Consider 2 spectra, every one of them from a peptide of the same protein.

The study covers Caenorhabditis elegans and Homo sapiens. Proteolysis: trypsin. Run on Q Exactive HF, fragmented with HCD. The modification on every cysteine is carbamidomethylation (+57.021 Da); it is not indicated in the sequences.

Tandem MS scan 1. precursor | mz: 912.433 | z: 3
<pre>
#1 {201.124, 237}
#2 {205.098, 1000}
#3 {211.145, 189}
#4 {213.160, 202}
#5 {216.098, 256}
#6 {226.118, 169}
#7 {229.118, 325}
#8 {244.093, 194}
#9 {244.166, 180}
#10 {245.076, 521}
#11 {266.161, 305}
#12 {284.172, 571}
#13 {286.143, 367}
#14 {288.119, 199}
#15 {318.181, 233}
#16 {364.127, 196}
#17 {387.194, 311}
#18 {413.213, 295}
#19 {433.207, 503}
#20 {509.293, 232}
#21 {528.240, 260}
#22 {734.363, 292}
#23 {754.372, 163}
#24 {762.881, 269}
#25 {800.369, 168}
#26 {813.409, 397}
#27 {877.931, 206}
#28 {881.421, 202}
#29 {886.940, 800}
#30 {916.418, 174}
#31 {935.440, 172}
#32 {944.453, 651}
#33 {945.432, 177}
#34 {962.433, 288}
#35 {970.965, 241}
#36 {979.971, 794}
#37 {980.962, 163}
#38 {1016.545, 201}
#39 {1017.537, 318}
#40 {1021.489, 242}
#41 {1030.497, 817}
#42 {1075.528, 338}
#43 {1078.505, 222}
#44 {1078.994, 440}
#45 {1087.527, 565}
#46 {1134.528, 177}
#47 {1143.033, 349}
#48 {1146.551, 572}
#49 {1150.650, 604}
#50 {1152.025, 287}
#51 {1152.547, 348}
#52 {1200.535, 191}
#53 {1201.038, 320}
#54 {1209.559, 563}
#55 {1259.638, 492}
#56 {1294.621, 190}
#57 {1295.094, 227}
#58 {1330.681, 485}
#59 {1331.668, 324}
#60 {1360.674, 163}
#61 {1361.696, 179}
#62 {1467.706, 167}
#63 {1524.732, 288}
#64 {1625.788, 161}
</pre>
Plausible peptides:
* FGLDENTADFTGHALALYRDDEHK - 0.99
Peak labels:
int(LD-CO)	201.124
b2	205.098
int(NT)	216.098
int(LD)	229.118
int(EN)	244.093
int(DE)	245.076
y2-H2O	266.161
y2	284.172
int(TAD)	288.119
b3	318.181
y3	413.213
b4	433.207
y4	528.240
y12++	734.363
y13-NH3++	754.372
y13++	762.881
y14++	813.409
y15-H2O++	877.931
y15++	886.940
y16-H2O++	935.440
y16++	944.453
y7	962.433
y17-H2O++	970.965
y17++	979.971
y18-H2O++	1021.489
y18++	1030.497
y8	1075.528
y19-H2O++	1078.505
y19-NH3++	1078.994
y19++	1087.527
y20-H2O++	1143.033
y9	1146.551
y20++	1152.025
y21-H2O++	1200.535
y21-NH3++	1201.038
y21++	1209.559
y10	1259.638
y23++	1294.621
b23++	1295.094
y11	1330.681
y13	1524.732
y14	1625.788

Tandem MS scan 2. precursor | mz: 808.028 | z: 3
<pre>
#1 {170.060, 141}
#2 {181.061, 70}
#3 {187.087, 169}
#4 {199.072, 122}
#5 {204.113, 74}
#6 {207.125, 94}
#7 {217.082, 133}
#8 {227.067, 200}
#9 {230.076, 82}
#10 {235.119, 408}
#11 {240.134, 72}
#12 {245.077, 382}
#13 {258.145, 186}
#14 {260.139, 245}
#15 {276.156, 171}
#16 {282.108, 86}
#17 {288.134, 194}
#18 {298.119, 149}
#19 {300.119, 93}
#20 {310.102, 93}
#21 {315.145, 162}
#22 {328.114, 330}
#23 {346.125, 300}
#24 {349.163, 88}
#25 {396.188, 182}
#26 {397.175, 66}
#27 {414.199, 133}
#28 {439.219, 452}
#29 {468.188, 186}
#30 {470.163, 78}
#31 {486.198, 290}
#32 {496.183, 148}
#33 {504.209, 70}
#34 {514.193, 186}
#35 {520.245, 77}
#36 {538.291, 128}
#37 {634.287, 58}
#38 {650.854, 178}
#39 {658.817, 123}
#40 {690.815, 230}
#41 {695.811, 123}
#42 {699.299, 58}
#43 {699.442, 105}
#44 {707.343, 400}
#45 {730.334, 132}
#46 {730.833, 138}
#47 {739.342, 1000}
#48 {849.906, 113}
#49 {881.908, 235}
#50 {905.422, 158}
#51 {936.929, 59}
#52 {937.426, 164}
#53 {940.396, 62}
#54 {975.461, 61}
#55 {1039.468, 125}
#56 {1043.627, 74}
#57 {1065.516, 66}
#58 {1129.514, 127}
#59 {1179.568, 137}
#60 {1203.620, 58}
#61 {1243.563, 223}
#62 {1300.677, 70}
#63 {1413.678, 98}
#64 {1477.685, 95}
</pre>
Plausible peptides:
* EDTWQGLDPHNSTM[+15.9949]QQVYEK - 0.99
Peak labels:
int(PH-CO)	207.125
a2	217.082
b2-H2O	227.067
int(PH)	235.119
b2	245.077
y2-H2O	258.145
int(TW-CO)	260.139
y2	276.156
int(TW)	288.134
int(WQ)	315.145
b3-H2O	328.114
b3	346.125
int(PHN)	349.163
int(QGLD)	414.199
y3	439.219
b4-H2O	514.193
y4	538.291
y11-CH4SO++	658.817
y11++	690.815
y12-CH4SO++	707.343
y12-H2O++	730.334
y12-NH3++	730.833
y12++	739.342
y15-CH4SO++	849.906
y15++	881.908
y16-H2O++	936.929
y16-NH3++	937.426
y9-CH4SO	1065.516
y9	1129.514
y10-CH4SO	1179.568
y10	1243.563
y12-CH4SO	1413.678
y12	1477.685

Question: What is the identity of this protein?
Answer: Rab GDP dissociation inhibitor (gdi-1, Q2V4S2, Caenorhabditis elegans).

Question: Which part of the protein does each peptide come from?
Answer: EDTWQGLDPHNSTMQQVYEK (156-175), FGLDENTADFTGHALALYRDDEHK (176-199).

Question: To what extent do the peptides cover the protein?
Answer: Sequence coverage: 44/459 residues, 10%.